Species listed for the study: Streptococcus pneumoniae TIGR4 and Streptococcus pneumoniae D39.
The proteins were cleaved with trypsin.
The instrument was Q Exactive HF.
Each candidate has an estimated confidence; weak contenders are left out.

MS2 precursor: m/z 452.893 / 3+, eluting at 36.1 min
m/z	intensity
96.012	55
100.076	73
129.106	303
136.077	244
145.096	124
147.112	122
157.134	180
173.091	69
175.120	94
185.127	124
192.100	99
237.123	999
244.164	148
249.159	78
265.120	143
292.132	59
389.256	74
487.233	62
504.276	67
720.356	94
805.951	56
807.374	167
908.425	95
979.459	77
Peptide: TYIATSSEDKNK [99%]
Elemental formula: C57H93N15O23
Monoisotopic mass: 1355.6569 Da
Intensity explained: 72%
Source protein: Riboflavin biosynthesis protein RibD (ribD, A0A0H2ZLX4)
Location: 240-251
Precursor neutral mass: 1355.657 Da
Stretches of unproven order: T1-Y2, S7-E8, K10-N11
Peak assignments: immonium Y at 136.077 | internal AT-CO at 145.096 | y1 at 147.112 | internal IA-CO at 157.134 | internal AT at 173.091 | internal IA at 185.127 | a2 at 237.123 | b2 at 265.120 | y3 at 389.256 | y4 at 504.276 | y6 at 720.356 | y7 at 807.374 | y8 at 908.425 | y9 at 979.459